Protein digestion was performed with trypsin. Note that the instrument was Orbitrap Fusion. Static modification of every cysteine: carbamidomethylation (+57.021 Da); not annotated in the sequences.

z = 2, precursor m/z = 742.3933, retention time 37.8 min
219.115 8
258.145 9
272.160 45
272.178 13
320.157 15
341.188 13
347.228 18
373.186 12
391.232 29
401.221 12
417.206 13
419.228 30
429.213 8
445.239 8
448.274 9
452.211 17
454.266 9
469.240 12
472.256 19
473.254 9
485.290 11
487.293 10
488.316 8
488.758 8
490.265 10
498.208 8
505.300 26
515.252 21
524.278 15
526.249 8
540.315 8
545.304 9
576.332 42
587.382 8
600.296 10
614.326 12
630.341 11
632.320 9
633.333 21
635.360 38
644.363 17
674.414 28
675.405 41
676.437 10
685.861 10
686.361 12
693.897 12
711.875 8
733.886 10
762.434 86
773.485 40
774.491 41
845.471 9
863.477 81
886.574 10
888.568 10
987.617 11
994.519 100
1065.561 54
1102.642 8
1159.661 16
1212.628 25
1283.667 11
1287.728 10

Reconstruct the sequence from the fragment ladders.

Neutral precursor mass: 1482.772 Da, from m/z 742.3933 at charge 2+.

Reading the y ions from the C-terminus, with water plus a proton (19.018) as the start:
y? 347.228: +328.210 = a stretch that the mass alone does not identify
y? 448.274: +101.046 = T
y? 505.300: +57.026 = G
y? 576.332: +71.032 = A
y? 675.405: +99.073 = V
y? 762.434: +87.029 = S
y? 863.477: +101.043 = T
y? 994.519: +131.042 = M
y? 1065.561: +71.042 = A
y? 1212.628: +147.067 = F
y? 1283.667: +71.039 = A
Between the last y ion and the whole peptide (MH+): 200.11 = a gap (could be L/I + S, or T + V, in either order)

From a start of one proton (1.007), the b ions read from the N-terminal end:
b? 272.160: +271.153 = a stretch that the mass alone does not identify
b? 419.228: +147.068 = F
b? 490.265: +71.037 = A

The steps fix [200.11 Da]AFAMTSVAGT[328.210 Da], where a mass stands for residues that they leave open.

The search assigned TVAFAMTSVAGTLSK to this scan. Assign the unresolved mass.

TV weighs 200.116, for the gap of 200.11.
LSK weighs 328.211, for the gap of 328.210.
The whole peptide comes to 1482.775 Da, against 1482.772 measured.

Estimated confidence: near certain, 99%
Peak annotations: y3 at 347.23, y4 at 448.27, y5 at 505.30, y6 at 576.33, y7 at 675.41, y8 at 762.43, y9 at 863.48, y10 at 994.52, y11 at 1065.56, y12 at 1212.63, y13 at 1283.67, b3 at 272.16, b4 at 419.23, b5 at 490.27, y5-H2O at 487.29, y9-H2O at 845.47, y10-H2O^2+ at 488.76, y11-H2O^2+ at 524.28, y13-H2O^2+ at 633.33, b4-H2O at 401.22, b5-H2O at 472.26, a4 at 391.23, precursor-NH3^2+ at 733.89, internal SVA at 258.15